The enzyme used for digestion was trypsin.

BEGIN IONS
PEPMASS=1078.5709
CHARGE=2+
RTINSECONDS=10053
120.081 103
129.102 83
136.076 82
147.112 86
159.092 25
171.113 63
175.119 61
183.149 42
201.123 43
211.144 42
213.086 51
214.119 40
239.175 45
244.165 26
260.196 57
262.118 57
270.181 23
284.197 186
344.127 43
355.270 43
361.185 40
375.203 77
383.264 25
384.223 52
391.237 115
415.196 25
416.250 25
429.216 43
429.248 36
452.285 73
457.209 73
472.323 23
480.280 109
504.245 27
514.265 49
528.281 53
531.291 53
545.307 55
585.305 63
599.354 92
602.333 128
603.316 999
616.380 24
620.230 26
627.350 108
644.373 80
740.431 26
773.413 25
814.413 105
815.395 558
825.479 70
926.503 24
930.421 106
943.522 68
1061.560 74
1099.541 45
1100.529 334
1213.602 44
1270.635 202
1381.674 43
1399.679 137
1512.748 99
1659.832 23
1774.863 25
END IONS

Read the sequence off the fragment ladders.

Since the precursor at m/z 1078.5709 has charge 2+, its neutral mass is 2155.127 Da.

y series read C-terminus first; origin at water plus a proton (19.018):
y1 147.112: +128.094 = K
y2 260.196: +113.084 = L/I
y3 391.237: +131.041 = M
y5 603.316: +212.079 = tentatively D + P, order unknown
y7 815.395: +212.079 = tentatively D + P, order unknown
y8 930.421: +115.026 = D
y10 1100.529: +170.108 = tentatively A + V, or G + L/I, order unknown
y11 1213.602: +113.073 = L/I
y12 1270.635: +57.033 = G
y13 1399.679: +129.044 = E
y14 1512.748: +113.069 = L/I
y15 1659.832: +147.084 = F
Going from the last y ion to the whole peptide (MH+): 496.30 = a gap, not read here

b series, reading in from the N-terminus, initial value a proton (1.007):
b2 171.113: +170.106 = tentatively A + V, or G + L/I, order unknown
b3 284.197: +113.084 = L/I
b4 383.264: +99.067 = V
b6 644.373: +261.109 = tentatively F + N, order unknown
b 943.522: +299.149 = tentatively L/I + W, order unknown

The complement of y 1659.832 lies 114.05 from b 383.264: N

Sequence with mass gaps: {170.106}LVNFLEGL{170.108}D{212.079}{212.079}MLK. I and L are not distinguished.

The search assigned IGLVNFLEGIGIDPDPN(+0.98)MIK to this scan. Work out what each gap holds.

IG weighs 170.106, for the gap of 170.106.
GI weighs 170.106, for the gap of 170.108.
PD weighs 212.080, for the gap of 212.079.
PN(+0.98) weighs 212.080, for the gap of 212.079.
The peptide's calculated mass is 2155.123 Da.

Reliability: 95%
Identified fragments: 603.316 y5, 815.395 y7, 1100.529 y10, 1270.635 y12, 284.197 b3, 1399.679 y13, 391.237 y3, 480.280 b5-NH3, 627.350 b6-NH3, 930.421 y8, 120.081 imm(F), 1512.748 y14, 147.112 y1, 129.102 y1-H2O, 644.373 b6, 375.203 internal NFL, 457.209 internal PN(+0.98)MI, 943.522 b9, 171.113 b2, 262.118 internal NF, 260.196 y2, 384.223 internal GLVN, 213.086 internal DP, 1213.602 y11, 355.270 a4, 1381.674 y13-H2O, 344.127 internal PN(+0.98)M, 361.185 internal VNF, 214.119 internal VN, 504.245 internal NFLE, 740.431 b7-NH3, 383.264 b4, 926.503 b9-NH3, 616.380 a6, 270.181 internal GLV, 1659.832 y15